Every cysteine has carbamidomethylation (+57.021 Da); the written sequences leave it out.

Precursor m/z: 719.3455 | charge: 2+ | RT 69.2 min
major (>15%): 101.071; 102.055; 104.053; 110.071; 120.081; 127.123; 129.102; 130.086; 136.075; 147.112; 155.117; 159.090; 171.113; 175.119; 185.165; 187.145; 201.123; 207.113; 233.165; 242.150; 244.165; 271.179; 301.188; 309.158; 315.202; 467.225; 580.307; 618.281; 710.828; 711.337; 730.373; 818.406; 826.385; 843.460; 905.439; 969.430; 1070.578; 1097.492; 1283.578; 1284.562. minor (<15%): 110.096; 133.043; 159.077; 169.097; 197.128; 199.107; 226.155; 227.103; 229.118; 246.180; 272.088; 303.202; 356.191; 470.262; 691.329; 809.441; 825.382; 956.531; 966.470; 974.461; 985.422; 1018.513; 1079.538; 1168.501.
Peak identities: 175.12 y1, 580.31 y4, 969.43 y7, 1097.49 y8, 1283.58 y9, 155.12 b1, 127.12 a1, 710.83 parent-17(2+), 101.07 Imm-Q, 102.06 Imm-E, 104.05 Imm-M, 136.08 Imm-Y, 159.09 Imm-W
First choice: [Delta:H(2)C(2)]-KWQEEMELYR - 0.45 or anything else - 0.55
Precursor neutral mass: 1436.676 Da

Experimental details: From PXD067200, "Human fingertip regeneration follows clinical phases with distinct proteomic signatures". This one is from Homo sapiens. Sample conditions: material: wound fluid; clinical group: fingertip amputation wound; treatment: silicone finger cap. For digestion, trypsin was used. Source instrument: Q Exactive HF.